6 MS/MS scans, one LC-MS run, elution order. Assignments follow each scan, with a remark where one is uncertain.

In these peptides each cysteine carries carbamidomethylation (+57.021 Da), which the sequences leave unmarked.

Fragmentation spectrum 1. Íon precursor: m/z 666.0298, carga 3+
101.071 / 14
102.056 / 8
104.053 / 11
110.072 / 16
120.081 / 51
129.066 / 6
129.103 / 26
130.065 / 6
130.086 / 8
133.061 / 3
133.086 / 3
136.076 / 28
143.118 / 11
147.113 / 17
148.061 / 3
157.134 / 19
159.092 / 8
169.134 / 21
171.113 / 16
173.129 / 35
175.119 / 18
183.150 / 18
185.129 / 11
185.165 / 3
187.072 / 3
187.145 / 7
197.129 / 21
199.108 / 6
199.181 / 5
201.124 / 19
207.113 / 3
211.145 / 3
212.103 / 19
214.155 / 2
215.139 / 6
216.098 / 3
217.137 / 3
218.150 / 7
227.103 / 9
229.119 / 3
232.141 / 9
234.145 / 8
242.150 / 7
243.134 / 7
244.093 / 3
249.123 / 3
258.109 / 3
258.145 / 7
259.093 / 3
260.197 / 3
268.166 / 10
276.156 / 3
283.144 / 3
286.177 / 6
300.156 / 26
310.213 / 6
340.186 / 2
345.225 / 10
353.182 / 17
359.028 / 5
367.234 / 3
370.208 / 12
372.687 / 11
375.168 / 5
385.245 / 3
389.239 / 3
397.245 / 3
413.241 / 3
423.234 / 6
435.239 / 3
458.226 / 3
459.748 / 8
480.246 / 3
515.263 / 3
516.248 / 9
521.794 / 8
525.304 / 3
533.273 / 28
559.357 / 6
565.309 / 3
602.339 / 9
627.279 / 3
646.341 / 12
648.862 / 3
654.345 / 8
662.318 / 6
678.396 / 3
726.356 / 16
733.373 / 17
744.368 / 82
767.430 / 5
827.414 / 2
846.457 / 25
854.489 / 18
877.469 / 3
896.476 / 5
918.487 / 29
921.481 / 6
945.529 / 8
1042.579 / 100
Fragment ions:
m/z 101.07: a1
m/z 102.06: imm(E)
m/z 129.10: y1-H2O
m/z 130.09: y1-NH3
m/z 136.08: imm(Y)
m/z 147.11: y1
m/z 214.16: a2
m/z 216.10: int(SGA)
m/z 242.15: b2
m/z 258.11: int(GAE)
m/z 258.15: y2-H2O
m/z 276.16: y2
m/z 310.21: int(LPV)
m/z 353.18: b3-NH3
m/z 370.21: b3
m/z 375.17: int(YPN)
m/z 389.24: y3
m/z 397.25: int(PVLS)
m/z 515.26: b4-H2O
m/z 516.25: b4-NH3
m/z 521.79: y10++
m/z 525.30: int(PVLSGA)
m/z 533.27: b4
m/z 646.34: y6
m/z 726.36: b6-H2O
m/z 733.37: y7
m/z 744.37: b6
m/z 846.46: y8
m/z 945.53: y9
m/z 1042.58: y10
Best match: QLQYPNPLPVLSGAELEK (0.99)
Source protein: Vam6/Vps39-like protein (VPS39, Q96JC1); Protein's organism: Homo sapiens

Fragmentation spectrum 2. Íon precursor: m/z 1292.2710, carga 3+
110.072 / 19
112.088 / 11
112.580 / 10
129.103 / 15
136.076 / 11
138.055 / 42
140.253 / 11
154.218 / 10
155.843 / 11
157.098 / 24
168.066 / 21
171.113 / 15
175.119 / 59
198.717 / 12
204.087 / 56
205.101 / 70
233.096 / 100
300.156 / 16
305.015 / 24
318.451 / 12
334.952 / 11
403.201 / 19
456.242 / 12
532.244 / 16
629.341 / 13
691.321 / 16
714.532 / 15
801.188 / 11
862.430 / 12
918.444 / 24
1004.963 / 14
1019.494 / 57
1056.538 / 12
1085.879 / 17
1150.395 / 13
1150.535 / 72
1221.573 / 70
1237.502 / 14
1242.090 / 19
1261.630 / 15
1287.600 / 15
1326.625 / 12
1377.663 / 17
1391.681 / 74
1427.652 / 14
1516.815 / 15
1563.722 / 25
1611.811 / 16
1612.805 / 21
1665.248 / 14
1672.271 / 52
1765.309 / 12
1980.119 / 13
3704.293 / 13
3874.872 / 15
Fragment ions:
m/z 110.07: imm(H)
m/z 112.09: imm(R-NH3)
m/z 171.11: int(IG)
m/z 175.12: y1
m/z 205.10: a2
m/z 233.10: b2
m/z 300.16: int(IGE)
m/z 403.20: b4
m/z 532.24: b5
m/z 691.32: y5
m/z 918.44: y8
m/z 1019.49: y9
m/z 1150.54: y10
m/z 1221.57: y11
m/z 1391.68: y13
m/z 1563.72: y15
m/z 1672.27: y32++
m/z 1765.31: y34++
Best match: TMIGEPMN(deam)FVHLTHIGSGEMGAGDGLAMTGAVQEQMR (0.65); else TMIGEPMNFVHLTHIGSGEMGAGDGLAMTGAVQEQMR as its M+1 isotope (0.25)
The extra dalton could be deamidation or an isotope peak.
Source protein: CDC42 small effector protein 1 (CDC42SE1, Q9NRR8); Protein's organism: Homo sapiens

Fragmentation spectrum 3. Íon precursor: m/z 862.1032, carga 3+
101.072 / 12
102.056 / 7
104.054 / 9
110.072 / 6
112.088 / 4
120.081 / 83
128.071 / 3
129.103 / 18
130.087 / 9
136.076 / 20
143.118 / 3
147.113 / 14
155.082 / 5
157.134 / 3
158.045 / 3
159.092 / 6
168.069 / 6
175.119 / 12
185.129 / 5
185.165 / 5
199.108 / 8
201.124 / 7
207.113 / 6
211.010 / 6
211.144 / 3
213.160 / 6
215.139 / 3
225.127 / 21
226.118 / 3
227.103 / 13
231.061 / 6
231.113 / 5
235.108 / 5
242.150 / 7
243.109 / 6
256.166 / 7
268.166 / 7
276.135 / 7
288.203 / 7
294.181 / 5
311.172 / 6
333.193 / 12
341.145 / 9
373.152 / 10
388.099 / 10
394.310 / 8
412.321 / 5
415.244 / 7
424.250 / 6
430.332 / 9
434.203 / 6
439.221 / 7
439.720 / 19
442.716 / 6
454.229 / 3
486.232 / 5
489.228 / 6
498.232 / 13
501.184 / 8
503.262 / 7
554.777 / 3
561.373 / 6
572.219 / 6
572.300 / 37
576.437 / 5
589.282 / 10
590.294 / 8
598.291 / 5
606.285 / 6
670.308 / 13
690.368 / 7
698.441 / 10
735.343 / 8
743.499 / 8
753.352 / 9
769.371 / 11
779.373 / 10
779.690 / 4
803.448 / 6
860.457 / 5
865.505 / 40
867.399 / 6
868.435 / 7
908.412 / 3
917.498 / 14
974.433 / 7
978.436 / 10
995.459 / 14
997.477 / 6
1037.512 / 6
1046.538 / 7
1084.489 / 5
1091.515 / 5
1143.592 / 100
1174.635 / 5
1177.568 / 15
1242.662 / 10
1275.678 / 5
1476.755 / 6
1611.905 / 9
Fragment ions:
m/z 101.07: a1
m/z 102.06: imm(E)
m/z 120.08: imm(F)
m/z 129.10: y1-H2O
m/z 130.09: y1-NH3
m/z 136.08: imm(Y)
m/z 147.11: y1
m/z 199.11: int(PE-CO)
m/z 201.12: int(LS)
m/z 207.11: int(SF-CO)
m/z 215.14: int(LT)
m/z 227.10: int(PE)
m/z 235.11: int(SF)
m/z 242.15: int(QL)
m/z 243.11: int(NQ)
m/z 276.14: b2
m/z 341.15: int(PEN)
m/z 373.15: b3-NH3
m/z 454.23: int(PENL)
m/z 486.23: b4-NH3
m/z 503.26: b4
m/z 572.30: y10++
m/z 590.29: b5
m/z 670.31: int(PENLTD)
m/z 690.37: y6
m/z 735.34: b6-H2O
m/z 753.35: b6
m/z 803.45: y7
m/z 867.40: b7
m/z 917.50: y8
m/z 978.44: b8-NH3
m/z 995.46: b8
m/z 1046.54: y9
m/z 1091.52: b9-NH3
m/z 1143.59: y10
m/z 1177.57: b10-H2O
m/z 1242.66: y11
m/z 1476.76: y13
Best match: QFNLSYNQLSFVPENLTDVVEK (0.99)
Source protein: Leucine-rich repeat serine/threonine-protein kinase 2 (LRRK2, Q5S007); Protein's organism: Homo sapiens

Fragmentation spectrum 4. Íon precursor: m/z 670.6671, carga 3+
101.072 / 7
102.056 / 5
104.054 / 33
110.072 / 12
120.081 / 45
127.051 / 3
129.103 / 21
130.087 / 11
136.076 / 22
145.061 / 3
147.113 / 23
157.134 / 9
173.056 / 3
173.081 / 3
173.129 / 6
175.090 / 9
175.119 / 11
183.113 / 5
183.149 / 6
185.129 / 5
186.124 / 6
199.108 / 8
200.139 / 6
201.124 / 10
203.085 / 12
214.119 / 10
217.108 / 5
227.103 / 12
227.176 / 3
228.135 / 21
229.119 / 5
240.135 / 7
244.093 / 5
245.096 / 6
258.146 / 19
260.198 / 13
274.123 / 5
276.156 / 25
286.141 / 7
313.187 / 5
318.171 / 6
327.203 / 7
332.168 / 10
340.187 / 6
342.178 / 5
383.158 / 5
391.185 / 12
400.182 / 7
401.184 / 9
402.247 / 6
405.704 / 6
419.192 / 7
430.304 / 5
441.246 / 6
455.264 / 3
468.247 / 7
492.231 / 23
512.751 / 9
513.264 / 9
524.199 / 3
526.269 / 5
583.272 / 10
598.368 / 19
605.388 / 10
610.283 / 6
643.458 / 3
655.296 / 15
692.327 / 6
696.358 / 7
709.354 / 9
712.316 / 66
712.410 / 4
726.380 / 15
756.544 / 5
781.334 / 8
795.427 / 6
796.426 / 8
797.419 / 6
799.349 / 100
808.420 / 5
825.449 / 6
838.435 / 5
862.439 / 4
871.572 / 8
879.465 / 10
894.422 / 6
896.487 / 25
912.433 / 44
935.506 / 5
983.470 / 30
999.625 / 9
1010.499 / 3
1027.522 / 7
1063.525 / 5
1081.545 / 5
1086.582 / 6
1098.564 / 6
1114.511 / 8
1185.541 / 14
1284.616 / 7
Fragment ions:
m/z 102.06: imm(E)
m/z 104.05: imm(M)
m/z 129.10: y1-H2O
m/z 130.09: y1-NH3
m/z 136.08: imm(Y)
m/z 145.06: a2
m/z 147.11: y1
m/z 157.13: int(AL-CO)
m/z 173.06: b2
m/z 173.13: int(LS-CO)
m/z 175.09: int(AM-CO)
m/z 183.11: int(LS-H2O)
m/z 185.13: int(AL)
m/z 186.12: int(NV-CO)
m/z 200.14: int(LN-CO)
m/z 201.12: int(LS)
m/z 203.09: int(AM)
m/z 214.12: int(NV)
m/z 228.14: int(LN)
m/z 229.12: int(DL)
m/z 258.15: a3
m/z 274.12: int(AMA)
m/z 276.16: y2
m/z 286.14: b3
m/z 313.19: int(NVV)
m/z 327.20: int(LNV)
m/z 342.18: int(NLN)
m/z 383.16: b4-NH3
m/z 391.19: y3
m/z 400.18: b4
m/z 441.25: int(NLNV)
m/z 455.26: int(LNLN)
m/z 492.23: y4
m/z 513.26: b5
m/z 610.28: b6-NH3
m/z 655.30: y5
m/z 709.35: b7-NH3
m/z 712.32: y6
m/z 726.38: b7
m/z 781.33: y7-H2O
m/z 799.35: y7
m/z 808.42: b8-NH3
m/z 825.45: b8
m/z 879.47: b9-NH3
m/z 894.42: y8-H2O
m/z 896.49: b9
m/z 912.43: y8
m/z 983.47: y9
m/z 1010.50: b10-NH3
m/z 1027.52: b10
m/z 1081.55: b11-NH3
m/z 1098.56: b11
m/z 1114.51: y10
m/z 1185.54: y11
m/z 1284.62: y12
Best match: GDLNLNVVAMALSGYTDEK (0.99)
Source protein: GATOR2 complex protein MIOS (MIOS, Q9NXC5); Protein's organism: Homo sapiens

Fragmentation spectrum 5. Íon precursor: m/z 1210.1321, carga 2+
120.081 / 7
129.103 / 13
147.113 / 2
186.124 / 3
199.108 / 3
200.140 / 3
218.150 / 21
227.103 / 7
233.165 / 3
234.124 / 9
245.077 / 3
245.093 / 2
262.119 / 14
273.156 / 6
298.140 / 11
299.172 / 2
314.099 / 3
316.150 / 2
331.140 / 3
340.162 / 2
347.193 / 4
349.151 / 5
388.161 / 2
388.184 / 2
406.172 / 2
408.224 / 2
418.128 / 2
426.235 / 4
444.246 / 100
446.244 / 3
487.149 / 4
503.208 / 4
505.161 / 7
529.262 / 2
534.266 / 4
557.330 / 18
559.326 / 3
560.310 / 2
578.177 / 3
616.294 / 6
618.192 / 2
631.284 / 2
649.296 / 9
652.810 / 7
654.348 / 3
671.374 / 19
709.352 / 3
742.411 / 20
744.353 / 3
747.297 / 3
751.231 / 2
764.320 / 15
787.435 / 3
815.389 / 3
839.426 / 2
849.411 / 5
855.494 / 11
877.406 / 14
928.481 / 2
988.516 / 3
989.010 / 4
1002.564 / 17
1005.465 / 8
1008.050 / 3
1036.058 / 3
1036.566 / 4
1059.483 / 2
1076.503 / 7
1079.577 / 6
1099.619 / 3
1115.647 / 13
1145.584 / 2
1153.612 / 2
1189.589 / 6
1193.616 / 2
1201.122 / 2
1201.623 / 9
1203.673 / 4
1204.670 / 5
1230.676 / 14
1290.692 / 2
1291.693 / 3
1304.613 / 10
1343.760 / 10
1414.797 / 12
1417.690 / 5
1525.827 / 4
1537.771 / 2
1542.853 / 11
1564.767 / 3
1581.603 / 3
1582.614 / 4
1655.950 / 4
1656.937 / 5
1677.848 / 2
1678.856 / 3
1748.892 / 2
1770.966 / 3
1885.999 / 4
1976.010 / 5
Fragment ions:
m/z 120.08: imm(F)
m/z 129.10: y1-H2O
m/z 147.11: y1
m/z 186.12: int(GK)
m/z 199.11: int(PE-CO)
m/z 200.14: y2-H2O
m/z 218.15: y2
m/z 227.10: int(PE)
m/z 234.12: a2
m/z 245.09: b2-NH3
m/z 262.12: b2
m/z 273.16: int(SGK)
m/z 298.14: int(PEA)
m/z 299.17: int(LAN)
m/z 331.14: b3-H2O
m/z 347.19: y3
m/z 349.15: b3
m/z 388.16: b4-H2O
m/z 388.18: int(SGKD)
m/z 406.17: b4
m/z 426.24: y4-H2O
m/z 444.25: y4
m/z 446.24: int(FLAN)
m/z 534.27: b5
m/z 557.33: y5
m/z 631.28: b6-H2O
m/z 649.30: b6
m/z 652.81: b12++
m/z 654.35: y6-NH3
m/z 671.37: y6
m/z 709.35: b13++
m/z 742.41: y7
m/z 747.30: b7-NH3
m/z 764.32: b7
m/z 839.43: b15++
m/z 849.41: a8
m/z 855.49: y8
m/z 877.41: b8
m/z 988.52: b18++
m/z 989.01: b18++ isotope
m/z 1002.56: y9
m/z 1005.47: b9
m/z 1036.06: y19++
m/z 1036.57: y19++ isotope
m/z 1059.48: b10-NH3
m/z 1076.50: b10
m/z 1079.58: y20++
m/z 1115.65: y10
m/z 1189.59: b11
m/z 1201.12: parent-H2O++
m/z 1201.62: parent-NH3++
m/z 1230.68: y11
m/z 1304.61: b12
m/z 1343.76: y12
m/z 1414.80: y13
m/z 1417.69: b13
m/z 1525.83: y14-NH3
m/z 1542.85: y14
m/z 1564.77: b14
m/z 1655.95: y15
m/z 1677.85: b15
m/z 1678.86: b15 isotope
m/z 1748.89: b16
m/z 1770.97: y16
m/z 1886.00: y17
m/z 1976.01: b18
Best match: NFSGKDDIQALDIFLANLPEAK (0.99)
Source protein: E3 ubiquitin-protein ligase RNF213 (RNF213, Q63HN8); Protein's organism: Homo sapiens

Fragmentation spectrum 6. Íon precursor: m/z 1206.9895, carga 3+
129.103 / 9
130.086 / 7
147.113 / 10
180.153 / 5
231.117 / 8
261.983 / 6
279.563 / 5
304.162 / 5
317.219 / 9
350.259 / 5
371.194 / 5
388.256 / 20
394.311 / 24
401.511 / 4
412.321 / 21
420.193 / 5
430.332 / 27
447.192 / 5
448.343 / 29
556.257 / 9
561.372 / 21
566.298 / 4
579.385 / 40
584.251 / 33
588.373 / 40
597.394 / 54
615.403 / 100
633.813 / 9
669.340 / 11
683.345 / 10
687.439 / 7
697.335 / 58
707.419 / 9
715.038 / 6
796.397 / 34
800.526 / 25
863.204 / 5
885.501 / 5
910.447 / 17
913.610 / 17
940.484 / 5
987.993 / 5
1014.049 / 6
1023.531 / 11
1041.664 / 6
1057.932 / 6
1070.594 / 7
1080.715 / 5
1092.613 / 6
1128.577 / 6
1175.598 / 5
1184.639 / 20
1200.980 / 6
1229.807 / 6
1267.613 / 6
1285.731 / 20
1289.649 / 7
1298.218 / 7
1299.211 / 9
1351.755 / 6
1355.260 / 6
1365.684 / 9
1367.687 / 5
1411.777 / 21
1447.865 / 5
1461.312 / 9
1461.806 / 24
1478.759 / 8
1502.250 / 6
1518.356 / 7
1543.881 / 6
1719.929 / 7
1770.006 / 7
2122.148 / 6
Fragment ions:
m/z 129.10: y1-H2O
m/z 130.09: y1-NH3
m/z 147.11: y1
m/z 231.12: b2
m/z 317.22: y3
m/z 371.19: int(LQE)
m/z 388.26: y4
m/z 447.19: b4
m/z 556.26: a5
m/z 584.25: b5
m/z 588.37: y6
m/z 633.81: b11++
m/z 669.34: a6
m/z 683.35: b12++
m/z 687.44: y7
m/z 697.34: b6
m/z 707.42: y13++
m/z 796.40: b7
m/z 800.53: y8
m/z 885.50: y16++
m/z 910.45: b8
m/z 913.61: y9
m/z 1014.05: y18++
m/z 1023.53: b9
m/z 1041.66: y10
m/z 1070.59: y19++
m/z 1200.98: parent-NH3+++
m/z 1285.73: y12
m/z 1298.22: y23++
m/z 1365.68: b12
m/z 1411.78: y25++
m/z 1461.31: y26++
m/z 1461.81: y26++ isotope
m/z 1478.76: b13
m/z 1770.01: y16
Best match: VMDTHLVNIQDVILQENLEKEDQILVSLAGLK as its M+1 isotope (0.90)
Source protein: TBC1 domain family member 5 (TBC1D5, Q92609); Protein's organism: Homo sapiens

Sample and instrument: Sampled organism(s): Homo sapiens. Experimental condition: material: kidney tissue; method: LC-MS/MS, Q Exactive HF. Proteolytic enzyme: trypsin. The data were collected using HCD fragmentation.